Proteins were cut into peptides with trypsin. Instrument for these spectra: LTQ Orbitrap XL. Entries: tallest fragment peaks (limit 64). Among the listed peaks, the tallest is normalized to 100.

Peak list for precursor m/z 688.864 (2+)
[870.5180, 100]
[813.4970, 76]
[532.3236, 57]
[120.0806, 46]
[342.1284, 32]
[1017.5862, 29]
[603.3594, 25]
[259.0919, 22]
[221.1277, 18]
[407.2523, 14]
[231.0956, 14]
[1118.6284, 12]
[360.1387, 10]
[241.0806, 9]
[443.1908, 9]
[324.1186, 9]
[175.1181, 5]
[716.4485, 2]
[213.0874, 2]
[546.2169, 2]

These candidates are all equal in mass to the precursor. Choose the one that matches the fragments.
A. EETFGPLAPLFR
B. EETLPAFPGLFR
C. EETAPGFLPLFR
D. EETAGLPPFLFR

Option A. Matched b and y ions by option: 11 for A, 5 for B, 6 for C and 5 for D.

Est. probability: 99%
Assignments: 120.08 immonium F | 175.12 y1 | 231.10 a2 | 241.08 b2-H2O | 259.09 b2 | 342.13 b3-H2O | 360.14 b3 | 407.25 y7++ | 532.32 y4 | 546.22 b5-H2O | 603.36 y5 | 716.45 y6 | 813.50 y7 | 870.52 y8 | 1017.59 y9 | 1118.63 y10